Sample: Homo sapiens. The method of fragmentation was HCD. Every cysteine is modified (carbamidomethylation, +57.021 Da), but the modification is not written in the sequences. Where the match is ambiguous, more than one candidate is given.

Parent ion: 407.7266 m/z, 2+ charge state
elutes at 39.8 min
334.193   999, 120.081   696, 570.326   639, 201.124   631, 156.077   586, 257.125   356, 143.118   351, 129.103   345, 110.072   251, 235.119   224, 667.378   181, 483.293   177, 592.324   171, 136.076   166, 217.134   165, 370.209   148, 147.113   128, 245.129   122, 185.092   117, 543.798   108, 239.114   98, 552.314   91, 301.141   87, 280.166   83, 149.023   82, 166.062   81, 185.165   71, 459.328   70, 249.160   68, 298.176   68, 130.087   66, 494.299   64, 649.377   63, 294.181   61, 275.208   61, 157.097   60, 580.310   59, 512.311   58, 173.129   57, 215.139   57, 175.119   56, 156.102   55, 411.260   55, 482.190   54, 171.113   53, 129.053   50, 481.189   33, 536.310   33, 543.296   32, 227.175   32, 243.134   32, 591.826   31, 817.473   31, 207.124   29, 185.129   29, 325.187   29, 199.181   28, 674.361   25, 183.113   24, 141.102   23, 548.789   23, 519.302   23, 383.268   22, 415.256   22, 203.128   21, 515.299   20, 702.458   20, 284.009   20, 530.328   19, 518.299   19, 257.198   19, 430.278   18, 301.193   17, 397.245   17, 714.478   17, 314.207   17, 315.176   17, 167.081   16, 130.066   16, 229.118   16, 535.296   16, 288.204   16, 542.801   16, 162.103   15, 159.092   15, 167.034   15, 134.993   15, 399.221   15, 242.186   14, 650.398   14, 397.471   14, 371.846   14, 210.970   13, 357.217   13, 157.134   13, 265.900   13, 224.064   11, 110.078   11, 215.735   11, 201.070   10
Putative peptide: FPSLLTH
Reliability: almost certain, 99%
Calculated mass: 813.4385 Da; Mass error: +0.2 ppm; Matched intensity: 63%; Bond coverage: 6 of 6; From protein: Large ribosomal subunit protein uL1 (RPL10A, P62906); Organism: Homo sapiens; Observed mass: 813.439 Da; Order not shown by the fragments: none
Explained peaks:
  110.072 imm(H)
  120.081 imm(F)
  156.077 y1
  157.097 int PS-CO
  167.081 int PS-H2O
  173.129 int SL-CO
  183.113 int SL-H2O
  185.092 int PS
  199.181 int LL-CO
  201.124 int SL
  215.139 int LT
  217.134 a2
  227.175 int LL
  239.114 y2-H2O
  245.129 b2
  257.125 y2
  280.166 int PSL-H2O
  298.176 int PSL
  314.207 int SLL
  325.187 y6-H2O²⁺
  334.193 y6²⁺
  370.209 y3
  411.260 int PSLL
  415.256 int SLLT
  483.293 y4
  512.311 int PSLLT
  552.314 y5-H2O
  570.326 y5
  667.378 y6